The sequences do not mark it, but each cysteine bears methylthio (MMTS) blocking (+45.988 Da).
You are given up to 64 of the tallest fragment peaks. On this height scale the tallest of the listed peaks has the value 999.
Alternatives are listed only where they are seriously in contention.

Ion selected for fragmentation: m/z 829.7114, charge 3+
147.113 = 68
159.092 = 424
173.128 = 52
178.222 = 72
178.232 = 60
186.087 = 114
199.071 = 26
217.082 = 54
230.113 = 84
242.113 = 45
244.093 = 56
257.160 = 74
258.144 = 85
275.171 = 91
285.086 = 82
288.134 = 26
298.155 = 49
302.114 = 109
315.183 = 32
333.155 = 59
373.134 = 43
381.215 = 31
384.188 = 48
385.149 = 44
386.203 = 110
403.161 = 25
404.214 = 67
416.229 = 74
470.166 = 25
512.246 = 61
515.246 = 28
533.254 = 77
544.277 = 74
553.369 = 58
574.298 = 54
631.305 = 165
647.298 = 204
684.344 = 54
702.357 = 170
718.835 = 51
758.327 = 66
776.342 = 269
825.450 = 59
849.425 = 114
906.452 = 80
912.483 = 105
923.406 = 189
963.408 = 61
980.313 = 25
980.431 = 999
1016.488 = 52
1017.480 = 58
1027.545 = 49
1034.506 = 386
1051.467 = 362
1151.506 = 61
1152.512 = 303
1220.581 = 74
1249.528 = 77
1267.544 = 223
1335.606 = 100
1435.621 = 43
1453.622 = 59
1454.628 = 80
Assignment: KWTGTQFGQWDTAGFENEEQK
Match confidence: 0.99
Elemental formula: C111H155N29O37
Precursor mass error: -0.6 ppm
Explained intensity: 85%
Cleavages seen: 18 of 20
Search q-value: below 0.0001
Source protein: Lysine-rich nucleolar protein 1 (Knop1, Q9Z2Q2)
Residues: 373-393
Measured neutral mass: 2486.112 Da
Fragment annotation: 147.113 = y(1), 159.092 = imm. W, 186.087 = internal GQ, 199.071 = internal DT-H2O, 217.082 = internal DT, 230.113 = internal TQ, 244.093 = internal EN, 257.160 = y(2)-H2O, 258.144 = y(2)-NH3, 275.171 = y(2), 288.134 = internal WT, 298.155 = b(2)-NH3, 302.114 = internal WD, 315.183 = b(2), 333.155 = internal QFG, 373.134 = internal ENE, 385.149 = internal WDT-H2O, 386.203 = y(3)-H2O, 403.161 = internal WDT, 404.214 = y(3), 416.229 = b(3), 515.246 = y(4)-H2O, 533.254 = y(4), 574.298 = b(5), 647.298 = y(5), 684.344 = b(6)-H2O, 702.357 = b(6), 718.835 = b(12)²⁺, 758.327 = y(6)-H2O, 776.342 = y(6), 849.425 = b(7), 906.452 = b(8), 923.406 = y(7), 963.408 = y(8)-NH3, 980.431 = y(8), 1016.488 = b(9)-H2O, 1017.480 = b(9)-NH3, 1034.506 = b(9), 1051.467 = y(9), 1152.512 = y(10), 1220.581 = b(10), 1249.528 = y(11)-H2O, 1267.544 = y(11), 1335.606 = b(11), 1435.621 = y(12)-H2O, 1453.622 = y(12), 1454.628 = y(12)+i

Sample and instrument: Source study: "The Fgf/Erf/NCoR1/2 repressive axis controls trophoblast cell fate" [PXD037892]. Organism of origin: Mus musculus. Sample conditions: strain: TSGFP trophoblast stem cell line; material: trophoblast stem cells; genotype: Tbl1x-3xFlag overexpression; treatment: PD0325901; dose: 3 µM; extract: anti-FLAG co-immunoprecipitation of nuclear extract, on-bead digest; method: Orbitrap Fusion Lumos. Digestion protease: trypsin. Precursor fragmentation: HCD.